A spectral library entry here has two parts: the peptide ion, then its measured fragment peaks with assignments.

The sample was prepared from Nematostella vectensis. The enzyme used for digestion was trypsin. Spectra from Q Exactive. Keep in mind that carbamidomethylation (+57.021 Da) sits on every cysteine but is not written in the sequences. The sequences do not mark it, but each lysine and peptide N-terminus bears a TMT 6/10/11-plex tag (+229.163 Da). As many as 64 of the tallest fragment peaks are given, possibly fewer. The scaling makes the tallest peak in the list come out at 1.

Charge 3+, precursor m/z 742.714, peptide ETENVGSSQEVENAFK
1884.077  0.050
1484.837  0.365
1420.849  0.130
1327.714  0.062
1290.599  0.333 = b10
1272.587  0.055 = b10-H2O
1161.557  0.104 = b9
1142.588  0.422
1125.531  0.045
1065.577  0.061 = y7
1045.540  0.272
1033.497  0.138 = b8
1015.488  0.123 = b8-H2O
1014.503  0.052
997.478  0.057
946.465  0.398 = b7
936.533  0.162 = y6
928.455  0.142 = b7-H2O
918.468  0.072 = a7
859.434  0.590 = b6
842.408  0.056 = b6-NH3
837.464  0.423 = y5
819.455  0.090 = y5-H2O
802.412  0.713 = b5
774.418  0.177 = a5
708.422  0.411 = y4
703.344  0.915 = b4
691.396  0.071 = y4-NH3
675.347  0.046 = y10-H2O++
594.380  0.383 = y3
589.302  0.224 = b3
523.343  1.000 = y2
473.327  0.091
460.261  0.069 = b2
376.275  0.757 = y1
359.212  0.095 = b1
345.140  0.131 = internal-TEN
343.253  0.240
342.140  0.056
331.216  0.043 = a1
328.113  0.083
315.258  0.122
315.129  0.059 = internal-ENA
297.118  0.045 = internal-ENA-H2O
258.108  0.182 = internal-QE
244.092  0.066 = internal-EN
240.097  0.051 = internal-QE-H2O
230.170  0.646 = tag ion
229.118  0.110 = internal-EV
226.082  0.071 = internal-EN-H2O
216.097  0.241 = internal-SQ
214.082  0.051
201.123  0.126 = internal-EV-CO
198.087  0.091 = internal-SQ-H2O
196.071  0.046
186.087  0.077 = internal-NA
183.112  0.066
176.159  0.092
158.092  0.044 = internal-NA-CO
145.060  0.058 = internal-GS
120.081  0.075 = immonium F
105.066  0.051
102.055  0.100 = immonium E
101.071  0.151 = immonium Q
Estimated probability: 99%

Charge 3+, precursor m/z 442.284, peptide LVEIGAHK
1306.825  0.017
1167.721  0.057
982.583  0.019 = y7
812.504  0.091 = b6
784.509  0.043 = a6
754.474  0.068 = y5
746.366  0.036
741.468  0.255 = b5
726.460  0.053
725.460  0.022
725.384  0.016
718.373  0.067
684.446  0.067 = b4
656.452  0.017 = a4
655.359  0.035
641.391  0.202 = y4
610.410  0.026
603.363  0.017
586.337  0.127
584.369  0.075 = y3
571.363  0.501 = b3
570.361  0.018
558.343  0.022
555.361  0.035
543.368  0.062 = a3
513.332  0.765 = y2
497.326  0.016
484.292  0.016
475.309  0.032
467.328  0.023
458.279  0.094
433.256  0.016 = y6-H2O++
430.284  0.019
415.291  0.069
414.326  0.028 = a2
376.274  0.452 = y1
375.271  0.021
359.211  0.058
356.204  0.028
343.253  0.167 = b1
329.237  0.038
315.258  0.049 = a1
303.680  0.037
301.243  0.025
256.669  0.018
248.179  0.020
248.165  0.027
230.169  0.329 = tag ion
219.146  0.016
209.102  0.032 = internal-AH
192.076  0.015
188.159  0.016
186.125  0.017
176.159  0.028
175.118  0.103
171.112  0.017 = internal-IG
158.092  0.019
156.076  0.048
133.043  0.064
120.080  0.015
111.073  0.026 = immonium H 13C
110.071  1.000 = immonium H
102.055  0.064 = immonium E
101.071  0.025
Estimated probability: 99%

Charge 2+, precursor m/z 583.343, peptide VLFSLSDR
1147.664  0.108
1008.546  0.638
1007.550  0.253
991.567  0.160 = b7
990.528  0.078
989.539  0.017
978.534  0.013
973.562  0.016 = b7-H2O
972.512  0.012
936.513  0.095
876.537  0.053 = b6
858.526  0.017 = b6-H2O
837.444  0.250 = y7
819.432  0.016 = y7-H2O
789.505  0.088 = b5
771.494  0.041 = b5-H2O
761.510  0.035 = a5
724.360  0.116 = y6
676.421  0.281 = b4
658.411  0.088 = b4-H2O
648.427  0.026 = a4
589.389  0.161 = b3
577.293  0.059 = y5
568.336  0.039
562.330  0.017
561.395  0.028 = a3
560.266  0.016 = y5-NH3
490.261  0.032 = y4
473.235  0.021 = y4-NH3
442.321  0.210 = b2
414.327  0.020 = a2
377.177  0.026 = y3
360.150  0.101 = y3-NH3
348.191  0.031 = internal-LFS
342.140  0.032
330.180  0.028 = internal-LFS-H2O
329.709  0.022
329.238  0.308 = b1
328.254  0.012
301.243  0.227 = a1
290.145  0.033 = y2
273.119  0.086 = y2-NH3
261.159  0.020 = internal-LF
255.108  0.023
233.164  0.013 = internal-LF-CO
230.170  0.508 = tag ion
212.102  0.014
203.066  0.042 = internal-SD
201.123  0.027 = internal-SL
188.159  0.060
176.159  0.061
175.119  1.000 = y1
175.071  0.016 = internal-SD-CO
158.136  0.012
158.092  0.153 = y1-NH3
158.056  0.033
157.108  0.026 = y1-H2O
136.076  0.012
120.081  0.050 = immonium F
116.071  0.074
115.087  0.036
113.071  0.018
112.087  0.099 = immonium R-NH3
110.071  0.040
Estimated probability: 99%

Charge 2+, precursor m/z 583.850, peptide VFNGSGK
1153.689  0.168
1009.562  0.868
1008.565  0.359
991.542  0.096
979.541  0.018
951.603  0.118
937.528  0.125
921.489  0.020
880.422  0.024
869.552  0.016
852.432  0.022
849.426  0.020
838.458  0.430 = y6
821.431  0.026 = y6-NH3
809.426  0.057
796.449  0.070
791.422  0.033 = b6
760.932  0.024
734.400  0.044 = b5
713.448  0.020
706.406  0.030 = a5
696.885  0.032
691.390  0.178 = y5
681.329  0.045
680.333  0.016
674.364  0.025 = y5-NH3
647.370  0.041 = b4
629.867  0.030
602.332  0.020
590.347  0.084 = b3
588.831  0.031
579.332  0.050
578.008  0.019
575.335  0.155 = precursor-NH3++
574.843  0.057 = precursor-H2O++
574.374  0.090
567.361  0.021
534.263  0.016
520.328  0.061 = y3
492.300  0.037
489.267  0.016
485.284  0.018
448.311  0.037 = a2
433.296  0.101 = y2
376.274  0.107 = y1
358.227  0.031
329.237  0.424 = b1
301.242  0.360 = a1
287.691  0.015
248.180  0.015
230.169  1.000 = tag ion
229.165  0.044
216.122  0.188
202.107  0.041
188.159  0.096
184.169  0.051
176.159  0.145
158.135  0.032
144.114  0.028
136.075  0.037
123.117  0.038
120.080  0.018 = immonium F
110.071  0.086
100.103  0.020
Estimated probability: 99%

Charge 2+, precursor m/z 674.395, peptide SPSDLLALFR
1190.649  1.000
1189.651  0.311
1172.628  0.135
1160.638  0.032
1154.613  0.042
1118.615  0.210
1100.598  0.027
1031.583  0.654 = y9
1026.598  0.159 = b8
1013.569  0.023 = y9-H2O
934.534  0.056 = y8
913.514  0.436 = b7
885.522  0.023 = a7
847.500  0.059 = y7
842.478  0.272 = b6
814.482  0.038 = a6
732.473  0.658 = y6
729.394  0.439 = b5
710.403  0.027
665.386  0.144 = precursor-H2O++
659.387  0.105
619.389  0.045 = y5
616.311  0.542 = b4
597.320  0.063 = internal-PSDLLA
569.327  0.022
544.328  0.027
526.285  0.044 = internal-PSDLL
506.306  0.086 = y4
501.286  0.025 = b3
498.290  0.021
489.280  0.034 = y4-NH3
457.260  0.041
435.269  0.045 = y3
421.743  0.107
418.243  0.072 = y3-NH3
413.201  0.056 = internal-PSDL
398.152  0.020
385.207  0.021
376.274  0.028
365.201  0.076
322.186  0.076 = y2
317.201  0.527 = b1
305.159  0.211 = y2-NH3
300.117  0.096 = internal-PSD
299.190  0.023
298.211  0.056 = internal-LLA
289.206  0.342 = a1
287.190  0.040
261.158  0.040 = internal-LF
248.180  0.032
233.164  0.043 = internal-LF-CO
230.169  0.731 = tag ion
190.097  0.082
188.159  0.114
185.128  0.032 = internal-LA
176.159  0.217
175.118  0.567 = y1
158.135  0.029
158.092  0.114 = y1-NH3
157.108  0.027 = y1-H2O
120.080  0.211 = immonium F
116.070  0.044
115.086  0.040
112.087  0.052 = immonium R-NH3
Estimated probability: 99%